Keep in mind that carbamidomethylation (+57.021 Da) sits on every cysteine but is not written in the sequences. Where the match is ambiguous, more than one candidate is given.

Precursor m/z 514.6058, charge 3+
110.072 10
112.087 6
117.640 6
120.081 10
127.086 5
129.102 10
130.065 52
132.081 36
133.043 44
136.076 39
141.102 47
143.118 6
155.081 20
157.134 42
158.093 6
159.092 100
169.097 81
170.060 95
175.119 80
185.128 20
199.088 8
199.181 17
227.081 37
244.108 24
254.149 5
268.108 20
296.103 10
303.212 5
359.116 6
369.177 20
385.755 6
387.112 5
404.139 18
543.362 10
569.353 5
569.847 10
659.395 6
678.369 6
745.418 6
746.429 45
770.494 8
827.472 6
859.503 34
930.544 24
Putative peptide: WGCPGVDALAALRR
Match confidence: probable
PTMs: only the fixed ones; Monoisotopic mass: 1540.7933 Da; Intensity explained: 32%; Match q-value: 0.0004
Interpreted peaks:
112.09 imm(R-NH3)
133.04 imm(C(cam))
158.09 y1-NH3
159.09 imm(W)
175.12 y1
244.11 b2
254.15 int. PGV
369.18 int. PGVD
385.76 y7(2+)
404.14 b3
569.35 y5-NH3
569.85 y11(2+)
678.37 y13(2+)
770.49 y7

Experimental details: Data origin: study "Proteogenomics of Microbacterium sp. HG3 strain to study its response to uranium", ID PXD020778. The sample was taken from Microbacterium sp. Conditions of this sample: strain: HG3. Enzyme used for proteolysis: trypsin. The instrument in this experiment was Q Exactive HF.